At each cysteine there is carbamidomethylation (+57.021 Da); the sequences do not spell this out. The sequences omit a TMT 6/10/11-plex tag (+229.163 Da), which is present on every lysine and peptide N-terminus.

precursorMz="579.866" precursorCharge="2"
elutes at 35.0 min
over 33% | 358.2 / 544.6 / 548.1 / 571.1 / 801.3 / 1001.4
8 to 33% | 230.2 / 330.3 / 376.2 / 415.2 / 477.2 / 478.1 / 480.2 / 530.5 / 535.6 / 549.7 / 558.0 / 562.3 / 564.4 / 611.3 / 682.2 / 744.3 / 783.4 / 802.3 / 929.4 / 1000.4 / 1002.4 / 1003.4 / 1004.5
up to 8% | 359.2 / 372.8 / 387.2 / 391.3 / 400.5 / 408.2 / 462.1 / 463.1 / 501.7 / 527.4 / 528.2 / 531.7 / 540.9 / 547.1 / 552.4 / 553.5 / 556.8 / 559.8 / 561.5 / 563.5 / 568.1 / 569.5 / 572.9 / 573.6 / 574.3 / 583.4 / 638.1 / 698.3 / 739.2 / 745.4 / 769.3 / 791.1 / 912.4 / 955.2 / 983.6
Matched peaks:
330.3  a1+
358.2  b1+
372.8  y5++
376.2  y1+
387.2  a2+
415.2  b2+
477.2  y2+
548.1  y3+
571.1  precursor-H2O++
611.3  b4+
682.2  b5+
744.3  y5+
745.4  y5+ iso1
783.4  b6+
801.3  y6+
802.3  y6+ iso1
Proposed peptides:
- QGPVATK (prob. 95%)
PTMs: only the fixed ones | Molecular formula: C46[13C]8H93N11[15N]2O14 | Backbone bonds with an ion: 5 of 6 | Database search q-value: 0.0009

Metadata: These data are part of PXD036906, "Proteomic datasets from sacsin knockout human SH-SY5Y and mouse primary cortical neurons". The material is from Mus musculus. Protease used: trypsin. Fragmentation mode: CID. Fragment tolerance: 0.5 m/z.